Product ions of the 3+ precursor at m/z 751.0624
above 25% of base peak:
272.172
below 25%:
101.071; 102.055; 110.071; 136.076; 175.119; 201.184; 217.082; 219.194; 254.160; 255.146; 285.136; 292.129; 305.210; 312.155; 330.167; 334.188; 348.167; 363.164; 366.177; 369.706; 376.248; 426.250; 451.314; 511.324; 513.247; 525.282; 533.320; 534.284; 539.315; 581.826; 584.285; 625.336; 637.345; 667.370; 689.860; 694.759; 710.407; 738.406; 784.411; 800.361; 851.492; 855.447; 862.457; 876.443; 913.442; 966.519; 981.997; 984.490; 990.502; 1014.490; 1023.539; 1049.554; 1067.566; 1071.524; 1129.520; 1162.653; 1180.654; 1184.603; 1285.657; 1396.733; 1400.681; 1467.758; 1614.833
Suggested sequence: (+304.21)-AYQALDTLSEAFHLDPR
P(correct): 0.99
Close rivals: n/a
PTMs: an iTRAQ 8-plex tag on the N-terminus
Chemical formula: C94[13C]7H155N26[15N]O31
Share of listed intensity explained: 85%
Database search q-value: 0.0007
Protein: TPR-like protein (PTTT1_LOCUS2484, A0A8J9RZ11)
Position in protein: 227-243
Observed mass: 2250.165 Da
Order not shown by the fragments: L14-D15
Assignments:
175.119,y1
272.172,y2
637.345,y5
784.411,y6
855.447,y7
984.490,y8
1071.524,y9
1184.603,y10
1285.657,y11
1400.681,y12
376.248,b1
539.315,b2
667.370,b3
738.406,b4
851.492,b5
966.519,b6
1067.566,b7
1180.654,b8
1396.733,b10
1467.758,b11
1614.833,b12
876.443,b13++
990.502,b15++
254.160,y2-H2O
255.146,y2-NH3
1049.554,b7-H2O
1162.653,b8-H2O
981.997,b15-NH3++
511.324,a2
217.082,internal DT
285.136,internal FH
292.129,internal YQ
312.155,internal LDT-H2O
330.167,internal LDT
363.164,internal YQA
366.177,internal HLD
513.247,internal FHLD
101.071,Imm-Q
102.055,Imm-E
110.071,Imm-H
136.076,Imm-Y
305.210,tag ion

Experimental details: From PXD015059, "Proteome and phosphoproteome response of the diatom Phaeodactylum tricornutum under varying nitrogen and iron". The origin of the sample is Phaeodactylum tricornutum. Experimental condition: material: cells. Protein digestion was performed with trypsin. Recorded on LTQ Orbitrap Velos.